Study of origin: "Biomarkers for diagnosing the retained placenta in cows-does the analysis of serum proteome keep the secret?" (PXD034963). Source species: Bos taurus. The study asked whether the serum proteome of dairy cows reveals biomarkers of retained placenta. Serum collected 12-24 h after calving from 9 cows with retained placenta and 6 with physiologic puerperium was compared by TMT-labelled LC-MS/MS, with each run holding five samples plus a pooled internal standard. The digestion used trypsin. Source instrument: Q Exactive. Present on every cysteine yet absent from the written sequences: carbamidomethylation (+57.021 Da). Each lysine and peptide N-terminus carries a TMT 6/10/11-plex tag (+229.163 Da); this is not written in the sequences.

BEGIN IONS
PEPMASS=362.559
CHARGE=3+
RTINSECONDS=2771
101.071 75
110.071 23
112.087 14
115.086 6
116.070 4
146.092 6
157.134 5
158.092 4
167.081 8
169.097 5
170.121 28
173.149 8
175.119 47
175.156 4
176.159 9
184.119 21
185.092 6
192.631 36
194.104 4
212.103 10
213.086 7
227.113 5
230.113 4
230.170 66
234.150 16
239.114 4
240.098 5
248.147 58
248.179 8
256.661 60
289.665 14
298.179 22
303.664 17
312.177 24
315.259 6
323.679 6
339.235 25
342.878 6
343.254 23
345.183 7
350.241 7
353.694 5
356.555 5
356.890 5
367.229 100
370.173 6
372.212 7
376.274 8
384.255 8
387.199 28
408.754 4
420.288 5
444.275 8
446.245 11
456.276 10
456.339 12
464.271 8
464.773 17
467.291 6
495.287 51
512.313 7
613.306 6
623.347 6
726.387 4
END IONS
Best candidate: LLSRPDR (moderate, 75%); other (very weak, 25%)
Precursor neutral mass: 1084.655 Da
Ions assigned:
y1 +R	175.119
y3 +PD	387.199
y3++	194.104
y6++ +LSR	372.212
b1 +L	343.254
b2 +L	456.339
b4++ +SR	350.241
b6++ +PD	456.276
y1-NH3	158.092
y3-NH3	370.173
y5-NH3	613.306
y6-NH3	726.387
a1	315.259
prec-H2O+++	356.555
imm(R-NH3)	112.087
whole tag	230.170
prec-H2O+++ isotope	356.890